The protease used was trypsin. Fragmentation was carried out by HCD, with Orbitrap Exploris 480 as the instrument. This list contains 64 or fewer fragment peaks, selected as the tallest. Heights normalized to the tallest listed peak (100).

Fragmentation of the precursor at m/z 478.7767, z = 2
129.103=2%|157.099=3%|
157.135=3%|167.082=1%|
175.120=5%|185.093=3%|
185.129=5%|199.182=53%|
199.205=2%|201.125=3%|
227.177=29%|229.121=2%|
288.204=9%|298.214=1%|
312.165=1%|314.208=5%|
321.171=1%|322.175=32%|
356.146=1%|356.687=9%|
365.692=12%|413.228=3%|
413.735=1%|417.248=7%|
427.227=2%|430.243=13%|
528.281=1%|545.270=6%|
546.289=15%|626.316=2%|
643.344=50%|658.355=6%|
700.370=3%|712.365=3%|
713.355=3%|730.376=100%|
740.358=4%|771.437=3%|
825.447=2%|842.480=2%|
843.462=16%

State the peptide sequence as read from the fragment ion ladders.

The uncharged mass of the precursor at m/z 478.7767 (2+) is 955.539 Da.

y series, read from the C-terminus, beginning at water plus a proton (19.018):
y1 175.120: +156.102 = R
y2 288.204: +113.084 = L/I
y3 417.248: +129.044 = E
y4 546.289: +129.041 = E
y5 643.344: +97.055 = P
y6 730.376: +87.032 = S
y7 843.462: +113.086 = L/I
Step from the final y ion to the whole peptide (MH+): 113.08 = L/I

Here is the b series, read from the N-terminus and starting from a proton (1.007):
b2 227.177: +226.170 = a gap consistent with L/I + L/I
b3 314.208: +87.031 = S

Matched peptide: LLSPEELR. Calculated mass: 955.534 Da. Caveat: nothing in these steps tells L from I.

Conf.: 99%
Assigned peaks:
y1: 175.120
y2: 288.204
y3: 417.248
y4: 546.289
y5: 643.344
y5²⁺: 322.175
y6: 730.376
y6²⁺: 365.692
y7: 843.462
b2: 227.177
b3: 314.208
y4-H2O: 528.281
y5-NH3: 626.316
y6-H2O: 712.365
y6-NH3: 713.355
y6-H2O²⁺: 356.687
y7-H2O: 825.447
y7-H2O²⁺: 413.228
a2: 199.182
int(SP-CO): 157.099
int(SP-H2O): 167.082
int(SP): 185.093
int(LS): 201.125
int(PEE): 356.146